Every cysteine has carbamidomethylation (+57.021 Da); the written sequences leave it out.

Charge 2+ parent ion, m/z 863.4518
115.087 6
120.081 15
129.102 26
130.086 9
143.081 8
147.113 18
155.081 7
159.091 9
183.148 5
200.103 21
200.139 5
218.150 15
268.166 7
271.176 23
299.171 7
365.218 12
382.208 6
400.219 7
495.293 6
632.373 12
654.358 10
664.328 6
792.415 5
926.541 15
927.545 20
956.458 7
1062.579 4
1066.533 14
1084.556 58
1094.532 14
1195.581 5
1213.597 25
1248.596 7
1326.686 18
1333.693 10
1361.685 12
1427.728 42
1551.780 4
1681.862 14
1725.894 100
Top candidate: AAGVTIEPFWPGLFAK + a sodium ion in place of a proton (+21.982 Da) (site open)
Est. probability: 0.90
From protein: Large ribosomal subunit protein P1 (rplp1, Q6P5K5)
Location: 34-49
Protein's organism: Danio rerio
Fragment assignments: 147.113 = y(1) +K | 218.150 = y(2) +A | 365.218 = y(3) +F | 632.373 = y(6) +PGL | 1062.579 = y(9) +PFW | 1213.597 = y(10) +E(na) | 1326.686 = y(11) +I | 1427.728 = y(12) +T | 792.415 = y(14)²⁺ +GV | 143.081 = b(2) +AA | 200.103 = b(3) +G | 299.171 = b(4) +V | 400.219 = b(5) +T | 664.328 = b(7) +IE(na) | 1094.532 = b(10) +PFW | 1248.596 = b(12) +PG | 1361.685 = b(13) +L | 129.102 = y(1)-H2O | 130.086 = y(1)-NH3 | 200.139 = y(2)-H2O | 1195.581 = y(10)-H2O | 382.208 = b(5)-H2O | 495.293 = b(6)-H2O | 115.087 = a(2) | 271.176 = a(4) | 1066.533 = a(10) | 1333.693 = a(13) | 1725.894 = precursor | 155.081 = internal PG | 268.166 = internal PGL | 120.081 = imm. F | 159.091 = imm. W

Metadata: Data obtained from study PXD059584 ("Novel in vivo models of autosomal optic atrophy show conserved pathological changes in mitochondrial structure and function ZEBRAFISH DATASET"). Sample organism: Danio rerio. The enzyme used for digestion was trypsin. The mass spectrometer used for acquisition was Q Exactive. Note that fragments of known charge are reported as if singly charged.